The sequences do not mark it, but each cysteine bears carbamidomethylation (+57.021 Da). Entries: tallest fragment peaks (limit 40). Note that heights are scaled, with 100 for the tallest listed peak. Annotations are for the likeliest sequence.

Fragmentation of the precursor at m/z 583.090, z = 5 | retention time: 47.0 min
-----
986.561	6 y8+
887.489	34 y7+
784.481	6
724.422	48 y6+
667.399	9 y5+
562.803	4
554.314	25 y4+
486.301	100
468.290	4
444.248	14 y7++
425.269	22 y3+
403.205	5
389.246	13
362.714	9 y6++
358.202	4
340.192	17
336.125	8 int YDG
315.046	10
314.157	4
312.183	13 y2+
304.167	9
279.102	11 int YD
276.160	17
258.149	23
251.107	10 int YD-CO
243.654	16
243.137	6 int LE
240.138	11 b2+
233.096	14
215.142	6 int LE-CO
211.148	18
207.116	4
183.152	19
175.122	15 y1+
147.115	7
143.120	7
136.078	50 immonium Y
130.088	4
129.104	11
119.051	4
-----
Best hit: (carb)-PVNPSLYLIKYDGFDCVYGLELHR
Reliability: probable
Calculated mass: 2910.4375 Da
Share of listed intensity explained: 48%
Bond coverage: 9 of 23
From protein: Spindlin-3 (SPIN3, Q5JUX0)
Protein positions: 77-100
Species: Homo sapiens
Neutral mass: 2910.414 Da
Stretches of unproven order: P1-V2, N3-C16

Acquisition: The sample was obtained from Homo sapiens. Fragmented by HCD.